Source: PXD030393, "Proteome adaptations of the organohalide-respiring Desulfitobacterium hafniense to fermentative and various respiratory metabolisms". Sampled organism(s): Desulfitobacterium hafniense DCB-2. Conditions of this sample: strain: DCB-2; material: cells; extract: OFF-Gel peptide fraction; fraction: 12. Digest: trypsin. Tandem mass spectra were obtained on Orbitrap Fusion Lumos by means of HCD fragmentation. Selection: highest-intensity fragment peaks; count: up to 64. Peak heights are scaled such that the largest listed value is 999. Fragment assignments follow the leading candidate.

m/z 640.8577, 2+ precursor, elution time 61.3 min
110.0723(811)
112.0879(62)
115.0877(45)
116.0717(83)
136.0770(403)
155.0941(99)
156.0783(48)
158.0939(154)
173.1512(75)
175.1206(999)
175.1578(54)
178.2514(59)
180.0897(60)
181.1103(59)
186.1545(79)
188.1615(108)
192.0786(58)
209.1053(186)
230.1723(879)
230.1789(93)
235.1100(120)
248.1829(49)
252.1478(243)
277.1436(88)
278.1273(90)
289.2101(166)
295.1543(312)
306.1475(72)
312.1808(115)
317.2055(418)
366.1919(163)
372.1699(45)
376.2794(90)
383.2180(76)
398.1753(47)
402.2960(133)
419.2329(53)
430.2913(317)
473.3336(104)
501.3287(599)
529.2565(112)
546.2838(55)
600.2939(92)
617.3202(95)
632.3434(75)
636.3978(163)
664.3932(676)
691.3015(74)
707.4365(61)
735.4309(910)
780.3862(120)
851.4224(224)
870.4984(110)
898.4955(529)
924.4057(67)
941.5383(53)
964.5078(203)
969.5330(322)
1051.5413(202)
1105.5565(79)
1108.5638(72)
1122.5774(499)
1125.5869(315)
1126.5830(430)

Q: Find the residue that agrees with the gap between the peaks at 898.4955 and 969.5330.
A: The peaks are 71.0375 apart, matching alanine (A) with residue mass 71.0371.

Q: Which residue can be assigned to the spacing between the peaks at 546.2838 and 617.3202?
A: The separation is 71.0364, consistent with alanine (A) at residue mass 71.0371.

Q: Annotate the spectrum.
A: y1 175.1206, y2 312.1808, y3 383.2180, y4 546.2838, y5 617.3202, y6 780.3862, y7 851.4224, y8 964.5078, b1 317.2055, b2 430.2913, b3 501.3287, b4 664.3932, b5 735.4309, b6 898.4955, b7 969.5330, y1-NH3 158.0939, y2-NH3 295.1543, y3-NH3 366.1919, y4-NH3 529.2565, y5-NH3 600.2939, a1 289.2101, a2 402.2960, a3 473.3336, a4 636.3978, a5 707.4365, a6 870.4984, a7 941.5383, precursor-NH3²⁺ 632.3434, internal-AH-CO 181.1103, internal-AH 209.1053, internal-AY 235.1100, internal-AYA 306.1475, internal-YAH 372.1699, internal-YAY 398.1753, internal-LAYA 419.2329, H immonium 110.0723, R-NH3 immonium 112.0879, Y immonium 136.0770, tag ion 230.1723

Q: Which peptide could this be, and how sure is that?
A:
1) [TMT6plex]-SLAYAYAHR 99%

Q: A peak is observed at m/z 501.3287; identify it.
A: You are looking at b3 at m/z 501.3287, which corresponds to the first 3 residues (SLA), charge 1+.

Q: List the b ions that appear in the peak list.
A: b1, b2, b3, b4, b5, b6 and b7.